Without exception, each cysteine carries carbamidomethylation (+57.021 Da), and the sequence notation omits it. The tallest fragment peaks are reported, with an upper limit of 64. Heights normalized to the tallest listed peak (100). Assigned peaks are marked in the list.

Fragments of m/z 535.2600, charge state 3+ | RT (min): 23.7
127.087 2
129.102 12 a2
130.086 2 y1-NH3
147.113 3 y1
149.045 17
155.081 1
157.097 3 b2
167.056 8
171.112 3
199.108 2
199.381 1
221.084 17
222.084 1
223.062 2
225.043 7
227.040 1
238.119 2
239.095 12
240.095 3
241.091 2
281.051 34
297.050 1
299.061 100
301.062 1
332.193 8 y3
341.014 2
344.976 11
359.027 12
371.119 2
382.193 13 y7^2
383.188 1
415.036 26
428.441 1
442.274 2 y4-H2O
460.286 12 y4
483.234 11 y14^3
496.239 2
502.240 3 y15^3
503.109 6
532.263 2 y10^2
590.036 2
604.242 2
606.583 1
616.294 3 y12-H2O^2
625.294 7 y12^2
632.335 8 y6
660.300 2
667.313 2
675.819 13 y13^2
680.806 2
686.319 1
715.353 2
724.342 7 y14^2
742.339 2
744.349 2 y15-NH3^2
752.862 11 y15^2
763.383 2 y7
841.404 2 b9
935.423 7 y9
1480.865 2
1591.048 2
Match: VGPTGEKGDMGDKGQK, 0.99
Modifications: none
Elemental formula: C65H110N20O25S
Source protein: Collectin-11 (COLEC11, Q9BWP8)
Species: Homo sapiens
Neutral mass: 1602.758 Da

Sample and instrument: The sample originates from Homo sapiens. The peptides come from proteins digested with trypsin. Ions fragmented via HCD.